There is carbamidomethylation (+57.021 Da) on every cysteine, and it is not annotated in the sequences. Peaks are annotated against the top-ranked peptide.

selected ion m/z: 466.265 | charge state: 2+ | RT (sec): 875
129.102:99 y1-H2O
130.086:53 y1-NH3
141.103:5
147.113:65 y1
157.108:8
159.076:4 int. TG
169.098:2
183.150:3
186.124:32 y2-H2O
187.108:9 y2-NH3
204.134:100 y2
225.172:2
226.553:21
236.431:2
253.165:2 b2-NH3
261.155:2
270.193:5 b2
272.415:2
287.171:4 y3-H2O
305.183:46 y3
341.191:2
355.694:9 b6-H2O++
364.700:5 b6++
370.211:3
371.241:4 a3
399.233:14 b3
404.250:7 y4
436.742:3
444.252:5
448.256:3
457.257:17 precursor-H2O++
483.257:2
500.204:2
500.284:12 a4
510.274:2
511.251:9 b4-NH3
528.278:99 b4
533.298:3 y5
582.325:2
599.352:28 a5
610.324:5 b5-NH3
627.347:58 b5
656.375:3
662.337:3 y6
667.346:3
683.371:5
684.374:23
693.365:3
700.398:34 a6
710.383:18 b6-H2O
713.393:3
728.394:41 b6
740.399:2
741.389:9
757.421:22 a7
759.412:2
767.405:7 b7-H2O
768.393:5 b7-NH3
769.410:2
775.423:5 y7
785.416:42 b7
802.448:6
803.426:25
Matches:
1. RLEEVTGK, probability 0.99
PTMs: none; Molecular formula: C39H70N12O14; Monoisotopic mass: 930.5134 Da; Explained intensity: 85%; Cleavages seen: 7 of 7; Order not fixed by the main ion series: none

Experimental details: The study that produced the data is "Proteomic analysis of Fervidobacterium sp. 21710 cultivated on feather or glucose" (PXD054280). The study asks which enzymes the thermophilic anaerobic bacterium Fervidobacterium sp. 21710 uses to degrade chicken feather keratin. Cells were grown with feather or glucose as sole carbon source, and both the cellular proteome and the exoproteome were analysed by label-free shotgun proteomics and compared between feather and glucose cultures. Proteins extracted by bead-beating, short SDS-PAGE migration, single band excised, cysteines alkylated, trypsin digestion; peptides analysed on Orbitrap Exploris 480 in data-dependent mode; spectral counting. Recorded for this sample: organism: Fervidobacterium sp; strain: DSM 21710; genome: CP126500. Digestion protease: trypsin. The instrument was Orbitrap Exploris 480.